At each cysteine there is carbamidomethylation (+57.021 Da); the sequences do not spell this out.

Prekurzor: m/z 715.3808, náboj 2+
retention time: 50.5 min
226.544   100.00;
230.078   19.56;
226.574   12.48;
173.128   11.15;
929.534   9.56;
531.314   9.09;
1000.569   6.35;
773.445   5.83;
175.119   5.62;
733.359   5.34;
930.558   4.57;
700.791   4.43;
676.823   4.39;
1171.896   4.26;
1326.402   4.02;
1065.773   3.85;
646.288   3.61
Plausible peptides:
- DNVTAGVLEPTVSK	90%
Monoisotopic mass: 1428.7460 Da | Error: +0.7 ppm | Intensity explained: 24% | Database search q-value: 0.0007 | From protein: T-complex protein 1 subunit alpha (FOMPIDRAFT_1021074, S8ELA9) | Precursor neutral mass: 1428.747 Da | Residues whose order the peaks leave open: D1-N2, V3-T4, G6-V7, L8-E9, P10-K14
Assignments:
531.314,y5+
773.445,y7+
929.534,y9+
1000.569,y10+
230.078,b2+

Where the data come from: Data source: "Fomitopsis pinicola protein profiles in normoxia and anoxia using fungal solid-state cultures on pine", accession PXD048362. Organism of origin: Fomitopsis pinicola. Digestion: trypsin. MS instrument: Orbitrap Exploris 480.